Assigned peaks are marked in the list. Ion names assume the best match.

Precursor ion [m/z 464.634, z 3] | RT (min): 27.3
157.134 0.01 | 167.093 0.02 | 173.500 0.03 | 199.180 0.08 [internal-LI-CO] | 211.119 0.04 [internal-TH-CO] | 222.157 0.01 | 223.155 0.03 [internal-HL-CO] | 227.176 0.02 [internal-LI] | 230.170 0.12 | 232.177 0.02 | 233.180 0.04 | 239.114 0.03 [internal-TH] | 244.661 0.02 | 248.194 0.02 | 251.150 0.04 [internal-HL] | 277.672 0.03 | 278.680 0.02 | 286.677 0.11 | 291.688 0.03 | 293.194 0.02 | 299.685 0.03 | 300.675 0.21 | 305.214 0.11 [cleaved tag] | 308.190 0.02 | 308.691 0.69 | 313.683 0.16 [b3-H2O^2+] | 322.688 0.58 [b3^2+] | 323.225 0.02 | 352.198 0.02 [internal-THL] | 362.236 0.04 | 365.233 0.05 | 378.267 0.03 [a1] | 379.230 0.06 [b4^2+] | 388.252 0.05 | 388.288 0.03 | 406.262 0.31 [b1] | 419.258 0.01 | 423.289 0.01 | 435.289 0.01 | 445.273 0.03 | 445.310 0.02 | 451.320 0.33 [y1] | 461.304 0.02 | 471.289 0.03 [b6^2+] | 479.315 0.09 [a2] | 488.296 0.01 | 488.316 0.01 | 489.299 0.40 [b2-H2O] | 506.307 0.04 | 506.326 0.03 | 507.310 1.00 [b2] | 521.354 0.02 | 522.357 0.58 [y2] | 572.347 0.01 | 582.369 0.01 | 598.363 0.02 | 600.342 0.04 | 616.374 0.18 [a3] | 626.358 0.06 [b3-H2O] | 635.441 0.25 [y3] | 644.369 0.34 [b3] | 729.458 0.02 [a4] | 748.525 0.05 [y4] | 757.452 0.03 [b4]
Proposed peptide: (+304.21)-TTHLIAK(+304.21) (fairly high); alternatively (+304.21)-TTHLLAK(+304.21) (very low)
Mass alone cannot separate the I and L versions.
PTMs: a TMTpro tag on the N-terminus and a TMTpro tag on K7; Formula: C51[13C]14H112N12[15N]4O16; Monoisotopic mass: 1390.8793 Da; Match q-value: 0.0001; Neutral mass: 1390.880 Da; Order not shown by the fragments: none

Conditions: Organism: Rattus norvegicus. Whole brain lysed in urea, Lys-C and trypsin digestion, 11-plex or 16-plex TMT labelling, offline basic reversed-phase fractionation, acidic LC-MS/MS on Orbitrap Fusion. Conditions of this sample: material: whole brain. The protein sample was treated with trypsin for digestion. Mass spectrometer Orbitrap Fusion, fragmentation HCD.